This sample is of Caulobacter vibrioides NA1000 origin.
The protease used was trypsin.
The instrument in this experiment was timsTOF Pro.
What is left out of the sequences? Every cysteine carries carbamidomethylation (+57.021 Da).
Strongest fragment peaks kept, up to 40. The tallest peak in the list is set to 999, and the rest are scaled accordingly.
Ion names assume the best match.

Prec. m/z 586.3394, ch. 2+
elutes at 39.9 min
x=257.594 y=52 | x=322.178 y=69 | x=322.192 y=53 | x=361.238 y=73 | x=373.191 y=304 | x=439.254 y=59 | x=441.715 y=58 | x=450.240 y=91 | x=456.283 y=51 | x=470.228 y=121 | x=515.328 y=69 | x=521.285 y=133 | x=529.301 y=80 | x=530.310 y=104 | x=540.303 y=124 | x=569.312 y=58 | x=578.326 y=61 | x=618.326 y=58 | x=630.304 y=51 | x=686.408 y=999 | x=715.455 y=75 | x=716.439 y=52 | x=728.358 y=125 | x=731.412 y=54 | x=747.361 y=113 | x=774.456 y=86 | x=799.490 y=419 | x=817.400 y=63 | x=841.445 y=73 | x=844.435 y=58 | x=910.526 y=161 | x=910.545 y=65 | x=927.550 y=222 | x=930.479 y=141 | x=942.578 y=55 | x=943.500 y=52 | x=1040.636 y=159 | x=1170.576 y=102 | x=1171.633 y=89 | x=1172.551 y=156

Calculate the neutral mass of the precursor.
First m/z − 1.00728, then × 2: 1170.664 Da.

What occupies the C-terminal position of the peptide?
Lysine, symbol K.

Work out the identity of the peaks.
y3 (361.238); y6 (686.408); y7 (799.490); y8 (927.550); y9 (1040.636); b3 (373.191); y8-NH3 (910.526); internal IPEV (439.254); internal PEVLT (540.303)

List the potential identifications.
MLQIPEVLTK
ID confidence: 0.99

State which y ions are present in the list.
y3, y6, y7, y8 and y9.

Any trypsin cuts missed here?
None present.

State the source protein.
PKHD-type hydroxylase CC_0027 (CC_0027, Q9AC39), residues 2 to 11.